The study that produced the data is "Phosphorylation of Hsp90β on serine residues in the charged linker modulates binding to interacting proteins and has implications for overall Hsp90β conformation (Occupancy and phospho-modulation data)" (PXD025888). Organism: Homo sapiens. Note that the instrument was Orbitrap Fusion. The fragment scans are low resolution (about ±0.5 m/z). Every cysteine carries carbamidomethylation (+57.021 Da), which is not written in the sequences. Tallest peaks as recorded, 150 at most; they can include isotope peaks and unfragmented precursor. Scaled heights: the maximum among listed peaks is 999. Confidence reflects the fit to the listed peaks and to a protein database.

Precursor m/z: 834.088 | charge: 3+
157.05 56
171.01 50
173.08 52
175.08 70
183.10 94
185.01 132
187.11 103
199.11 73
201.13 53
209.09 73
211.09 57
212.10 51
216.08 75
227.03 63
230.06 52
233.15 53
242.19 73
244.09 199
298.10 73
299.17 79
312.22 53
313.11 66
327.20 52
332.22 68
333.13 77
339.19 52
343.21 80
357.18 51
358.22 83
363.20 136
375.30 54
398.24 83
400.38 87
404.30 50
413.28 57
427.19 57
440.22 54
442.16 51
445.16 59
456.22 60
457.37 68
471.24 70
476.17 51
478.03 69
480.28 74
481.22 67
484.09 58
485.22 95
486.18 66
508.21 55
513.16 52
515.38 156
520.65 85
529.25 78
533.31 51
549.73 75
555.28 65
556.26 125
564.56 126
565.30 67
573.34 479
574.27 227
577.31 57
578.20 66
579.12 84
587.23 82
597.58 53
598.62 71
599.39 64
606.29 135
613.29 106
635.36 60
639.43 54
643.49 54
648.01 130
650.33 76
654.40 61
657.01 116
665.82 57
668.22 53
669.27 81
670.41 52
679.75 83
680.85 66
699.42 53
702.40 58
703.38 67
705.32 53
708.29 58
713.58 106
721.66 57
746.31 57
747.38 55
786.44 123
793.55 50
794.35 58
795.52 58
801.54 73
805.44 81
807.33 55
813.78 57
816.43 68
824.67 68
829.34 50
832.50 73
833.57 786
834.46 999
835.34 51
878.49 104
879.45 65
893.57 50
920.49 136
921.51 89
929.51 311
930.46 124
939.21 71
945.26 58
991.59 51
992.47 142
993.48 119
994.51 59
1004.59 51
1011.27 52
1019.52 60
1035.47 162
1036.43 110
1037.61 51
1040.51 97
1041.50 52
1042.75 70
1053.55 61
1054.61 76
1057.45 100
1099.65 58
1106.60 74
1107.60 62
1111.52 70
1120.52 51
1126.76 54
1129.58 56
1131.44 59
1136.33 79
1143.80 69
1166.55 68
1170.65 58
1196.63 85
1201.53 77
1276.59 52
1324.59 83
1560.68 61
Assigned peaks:
* 187.11 = a(2)
* 242.19 = y(2)
* 299.17 = y(3)
* 398.24 = y(4)
* 485.22 = y(5)
* 556.26 = y(6)
* 613.29 = b(5)
* 665.82 = b(12)²⁺
* 703.38 = y(7)
* 713.58 = b(13)-H2O²⁺ or y(14)-H2O²⁺
* 786.44 = b(14)²⁺
* 807.33 = b(7)
* 920.49 = b(8)
* 921.51 = b(8) M+1
* 929.51 = y(9)
* 930.46 = y(9) M+1
* 1040.51 = b(9)-NH3 or y(10)-NH3
* 1057.45 = b(9) or y(10)
* 1143.80 = y(21)²⁺
* 1170.65 = y(11)
Matches: {"DVFHNHGIHATTIQPEFASVGSK[Label:13C(6)15N(2)]": "99%"}
Molecular formula: C105[13C]6H166N30[15N]2O34
Monoisotopic mass: 2499.2386 Da
Protein: Proton-coupled zinc antiporter SLC30A1 (SLC30A1, Q9Y6M5)
Location: 405-427
Species: Homo sapiens
Observed mass: 2499.242 Da